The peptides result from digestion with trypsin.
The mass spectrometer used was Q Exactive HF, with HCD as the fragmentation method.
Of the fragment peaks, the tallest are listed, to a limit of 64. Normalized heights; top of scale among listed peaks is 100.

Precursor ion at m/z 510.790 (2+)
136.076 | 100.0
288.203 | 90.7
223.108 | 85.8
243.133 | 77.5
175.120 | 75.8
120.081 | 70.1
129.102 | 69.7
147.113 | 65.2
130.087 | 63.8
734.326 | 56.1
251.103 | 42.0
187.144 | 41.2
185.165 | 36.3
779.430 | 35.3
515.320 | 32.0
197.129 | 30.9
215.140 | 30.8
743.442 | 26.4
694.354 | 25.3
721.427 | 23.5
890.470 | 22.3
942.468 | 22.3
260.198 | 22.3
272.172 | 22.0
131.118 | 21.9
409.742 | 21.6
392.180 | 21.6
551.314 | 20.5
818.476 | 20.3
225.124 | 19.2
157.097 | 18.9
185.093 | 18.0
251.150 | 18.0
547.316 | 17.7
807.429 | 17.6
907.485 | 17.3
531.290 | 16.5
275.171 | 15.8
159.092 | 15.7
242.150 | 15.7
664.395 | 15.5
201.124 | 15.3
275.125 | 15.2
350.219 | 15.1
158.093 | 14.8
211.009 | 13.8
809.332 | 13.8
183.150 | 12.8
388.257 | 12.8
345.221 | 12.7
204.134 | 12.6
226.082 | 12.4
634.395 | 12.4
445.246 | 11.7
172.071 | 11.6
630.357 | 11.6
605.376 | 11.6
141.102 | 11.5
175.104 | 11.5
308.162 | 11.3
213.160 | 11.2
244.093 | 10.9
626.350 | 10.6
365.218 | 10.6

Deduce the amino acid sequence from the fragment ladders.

Precursor neutral mass is 1019.565 Da (m/z 510.790, charge state 2+).

The y-ion series, read from the C-terminus, with a start of 19.018 (water plus a proton):
y1 147.113: +128.095 = K
y2 204.134: +57.021 = G
y3 275.171: +71.037 = A
y4 388.257: +113.086 = L/I
y5 551.314: +163.057 = Y
y6 664.395: +113.081 = L/I
y7 779.430: +115.035 = D
y8 907.485: +128.055 = Q
What is left from the last y ion to MH+: 113.09 = L/I

Assigned peptide IQDLYLAGK, theoretical mass 1019.565 Da. Caveat: nothing in these steps tells L from I.

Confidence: very strong, 99%
Explained peaks:
147.113	y1
204.134	y2
275.171	y3
388.257	y4
551.314	y5
664.395	y6
779.430	y7
907.485	y8
242.150	b2
129.102	y1-H2O
130.087	y1-NH3
890.470	y8-NH3
445.246	y8-H2O^2
225.124	b2-NH3
392.180	internal-DLY
136.076	imm. Y